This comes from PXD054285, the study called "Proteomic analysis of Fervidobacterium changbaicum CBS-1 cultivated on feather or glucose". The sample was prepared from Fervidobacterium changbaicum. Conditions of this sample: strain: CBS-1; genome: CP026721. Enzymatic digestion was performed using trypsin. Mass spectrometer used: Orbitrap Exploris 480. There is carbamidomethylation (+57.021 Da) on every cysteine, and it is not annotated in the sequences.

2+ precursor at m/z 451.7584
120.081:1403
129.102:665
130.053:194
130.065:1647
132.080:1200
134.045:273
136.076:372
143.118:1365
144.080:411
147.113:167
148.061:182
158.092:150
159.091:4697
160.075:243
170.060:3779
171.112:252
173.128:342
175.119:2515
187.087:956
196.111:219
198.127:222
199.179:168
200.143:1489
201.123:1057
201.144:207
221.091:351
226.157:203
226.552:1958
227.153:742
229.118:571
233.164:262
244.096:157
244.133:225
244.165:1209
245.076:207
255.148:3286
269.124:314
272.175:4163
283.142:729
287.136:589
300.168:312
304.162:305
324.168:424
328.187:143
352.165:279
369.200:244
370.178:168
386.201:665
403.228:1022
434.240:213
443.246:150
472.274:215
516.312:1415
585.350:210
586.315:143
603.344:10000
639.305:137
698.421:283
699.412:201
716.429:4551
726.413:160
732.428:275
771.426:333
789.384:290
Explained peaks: 175.119 is y1 +R; 304.162 is y2 +E; 403.228 is y3 +V; 516.312 is y4 +I; 603.344 is y5 +S; 716.429 is y6 +L; 300.168 is b2 +WL; 158.092 is y1-NH3; 287.136 is y2-NH3; 386.201 is y3-NH3; 586.315 is y5-NH3; 698.421 is y6-H2O; 272.175 is a2; 443.246 is precursor-NH3++; 173.128 is int LS-CO; 201.123 is int LS; 229.118 is int VE; 159.091 is imm W
Putative peptide: WLSIVER
Conf.: near certain
Cleavages seen: 6 of 6 | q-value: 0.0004 | Protein match: MBL fold metallo-hydrolase (CBS1_00610, A0ABX5QPN6) | Protein's organism: Fervidobacterium changbaicum | Observed mass: 901.502 Da